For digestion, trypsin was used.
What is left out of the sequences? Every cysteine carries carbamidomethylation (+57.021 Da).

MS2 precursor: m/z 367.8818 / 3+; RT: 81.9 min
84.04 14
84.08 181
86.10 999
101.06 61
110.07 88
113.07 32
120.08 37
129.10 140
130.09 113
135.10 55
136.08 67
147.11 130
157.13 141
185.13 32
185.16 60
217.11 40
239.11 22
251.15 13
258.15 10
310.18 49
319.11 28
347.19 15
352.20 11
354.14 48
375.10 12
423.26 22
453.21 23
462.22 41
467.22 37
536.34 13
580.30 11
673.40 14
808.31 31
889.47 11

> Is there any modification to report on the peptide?
No, there is none to report.

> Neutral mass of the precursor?
The expression (m/z − 1.00728) × 3 evaluates to 1100.624 Da.

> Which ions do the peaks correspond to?
84.08 is K-NH3 immonium | 86.10 is L/I immonium | 110.07 is H immonium | 129.10 is y1-H2O | 130.09 is y1-NH3 | 136.08 is Y immonium | 147.11 is y1 | 185.16 is a2 | 239.11 is int. TH | 251.15 is int. HI | 310.18 is y2 | 352.20 is int. THI | 354.14 is int. DTH | 423.26 is y3 | 453.21 is int. VDTH | 467.22 is int. DTHI | 536.34 is y4 | 673.40 is y5 | 889.47 is y7

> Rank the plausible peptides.
- IVDTHIIYK - 99%

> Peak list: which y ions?
y1, y2, y3, y4, y5 and y7.

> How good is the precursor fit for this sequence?
The mass error is +0.5 ppm, as the calculated m/z is 367.8816.

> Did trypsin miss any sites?
No.

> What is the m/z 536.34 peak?
mz=536.34; ion=y4; description=the last 4 residues (IIYK), charge 1+